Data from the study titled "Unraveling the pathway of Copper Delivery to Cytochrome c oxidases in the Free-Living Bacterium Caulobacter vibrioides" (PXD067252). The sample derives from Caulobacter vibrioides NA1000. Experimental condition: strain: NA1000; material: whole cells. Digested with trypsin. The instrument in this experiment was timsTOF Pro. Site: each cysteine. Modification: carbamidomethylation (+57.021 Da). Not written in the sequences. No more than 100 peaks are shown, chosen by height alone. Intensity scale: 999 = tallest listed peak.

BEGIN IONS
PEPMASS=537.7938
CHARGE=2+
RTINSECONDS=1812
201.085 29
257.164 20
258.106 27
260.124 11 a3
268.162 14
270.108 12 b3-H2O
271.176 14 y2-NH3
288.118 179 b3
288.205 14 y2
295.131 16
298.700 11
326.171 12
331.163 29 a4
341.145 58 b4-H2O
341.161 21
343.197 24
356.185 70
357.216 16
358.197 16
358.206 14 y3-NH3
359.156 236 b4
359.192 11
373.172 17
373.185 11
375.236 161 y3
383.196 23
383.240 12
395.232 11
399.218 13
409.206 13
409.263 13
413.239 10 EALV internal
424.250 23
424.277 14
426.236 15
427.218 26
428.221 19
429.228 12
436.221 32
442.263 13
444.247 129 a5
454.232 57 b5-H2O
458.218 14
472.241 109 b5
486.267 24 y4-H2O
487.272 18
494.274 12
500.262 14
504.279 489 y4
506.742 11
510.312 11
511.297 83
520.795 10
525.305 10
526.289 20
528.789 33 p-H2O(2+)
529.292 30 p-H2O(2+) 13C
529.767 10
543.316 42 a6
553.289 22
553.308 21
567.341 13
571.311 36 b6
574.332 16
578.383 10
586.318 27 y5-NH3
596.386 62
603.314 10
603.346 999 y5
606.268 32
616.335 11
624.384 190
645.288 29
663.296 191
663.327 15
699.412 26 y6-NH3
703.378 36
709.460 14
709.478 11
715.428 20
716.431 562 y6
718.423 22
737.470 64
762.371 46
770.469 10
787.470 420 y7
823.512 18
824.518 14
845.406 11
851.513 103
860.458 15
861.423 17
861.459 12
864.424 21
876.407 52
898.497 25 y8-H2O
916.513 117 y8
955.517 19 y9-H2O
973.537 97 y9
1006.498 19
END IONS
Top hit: TGEALVESIR, 99%
PTMs: none; Chemical formula: C45H79N13O17; Theoretical neutral mass: 1073.5717 Da; Matched intensity: 68%; Cleavages seen: 8 of 9; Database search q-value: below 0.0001; Source protein: Rhamnosyl transferase (CCNA_00497, A0A0H3C6Z5); Residues: 31-40; Organism: Caulobacter vibrioides; Order not shown by the fragments: I9-R10
Probably co-isolated: RPTVGLLNVGSEDQK [z=3] - b5 511.297, b6 624.384, y6 663.296, b7 737.470, b8 851.513, y8 876.407